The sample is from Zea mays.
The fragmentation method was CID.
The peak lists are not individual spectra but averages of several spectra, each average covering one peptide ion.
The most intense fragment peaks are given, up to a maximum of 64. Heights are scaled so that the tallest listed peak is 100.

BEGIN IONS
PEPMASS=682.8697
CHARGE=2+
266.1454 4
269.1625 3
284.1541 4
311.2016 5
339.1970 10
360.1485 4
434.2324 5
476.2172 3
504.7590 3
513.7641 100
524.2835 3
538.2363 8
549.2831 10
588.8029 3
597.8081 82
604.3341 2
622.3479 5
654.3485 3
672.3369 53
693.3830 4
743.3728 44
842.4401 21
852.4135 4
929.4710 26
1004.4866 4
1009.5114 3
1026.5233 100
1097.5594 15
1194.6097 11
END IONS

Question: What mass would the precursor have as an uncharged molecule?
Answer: Take the m/z, subtract 1.00728, multiply what remains by 2, and you get 1363.725 Da.

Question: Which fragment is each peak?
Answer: y3 +WDR = 476.22, y5 +PV = 672.34, y6 +A = 743.37, y7 +V = 842.44, y8 +S = 929.47, y9 +P = 1026.52, y9^2+ = 513.76, y10 +A = 1097.56, y10^2+ = 549.28, y11 +P = 1194.61, y11^2+ = 597.81, y12^2+ +L = 654.35, b4 = 339.20, b7 +PSV = 622.35, b8 +A = 693.38, y9-H2O^2+ = 504.76, y11-H2O^2+ = 588.80, b7-H2O = 604.33, a4 = 311.20, int PAP = 266.15, int PSV = 284.15

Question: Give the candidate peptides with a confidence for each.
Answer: GLPAPSVAPVWDR (firm)

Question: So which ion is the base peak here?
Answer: You are looking at y9 at m/z 1026.5233, which corresponds to the last 9 residues (PSVAPVWDR), charge 1+.